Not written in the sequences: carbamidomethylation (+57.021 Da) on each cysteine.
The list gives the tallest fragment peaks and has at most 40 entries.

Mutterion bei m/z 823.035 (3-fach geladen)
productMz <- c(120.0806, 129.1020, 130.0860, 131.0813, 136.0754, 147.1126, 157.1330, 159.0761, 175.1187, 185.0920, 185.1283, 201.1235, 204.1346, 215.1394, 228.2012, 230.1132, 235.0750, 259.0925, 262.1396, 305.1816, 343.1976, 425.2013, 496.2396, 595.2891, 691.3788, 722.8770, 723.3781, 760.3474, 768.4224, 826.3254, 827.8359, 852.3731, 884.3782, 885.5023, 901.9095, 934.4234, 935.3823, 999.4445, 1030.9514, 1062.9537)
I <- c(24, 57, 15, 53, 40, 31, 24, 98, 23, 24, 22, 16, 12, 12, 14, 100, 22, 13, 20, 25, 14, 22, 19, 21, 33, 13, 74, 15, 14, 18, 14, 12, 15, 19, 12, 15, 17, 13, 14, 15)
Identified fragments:
147.1126 → y1 +K
262.1396 → y2 +D
425.2013 → y3 +Y
496.2396 → y4 +A
935.3823 → y7 +YM(+15.99)E
827.8359 → y13++
884.3782 → y14++ +L
1062.9537 → y17++ +EEV
159.0761 → b2 +SA
230.1132 → b3 +A
343.1976 → b4 +L
129.1020 → y1-H2O
130.0860 → y1-NH3
852.3731 → y14-CH4SO++
1030.9514 → y17-CH4SO++
131.0813 → a2
157.1330 → internal-AL-CO
185.1283 → internal-AL
259.0925 → internal-EE
136.0754 → Imm-Y
Rank 1: SAALEEVLDKDDM(+15.99)VYM(+15.99)EAYDK
ID confidence: confident
Formula: C105H163N23O41S2 | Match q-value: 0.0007 | Protein match: Exportin-4 (XPO4, Q9C0E2) | Location: 385-405

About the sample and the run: The analysed material came from Homo sapiens. The sample: strain: MOLM-14; material: cells; genotype: NRAS G12C; extract: multiplexed kinase inhibitor bead enrichment. enzyme=trypsin. MS/MS on Q Exactive HF, fragmentation by HCD.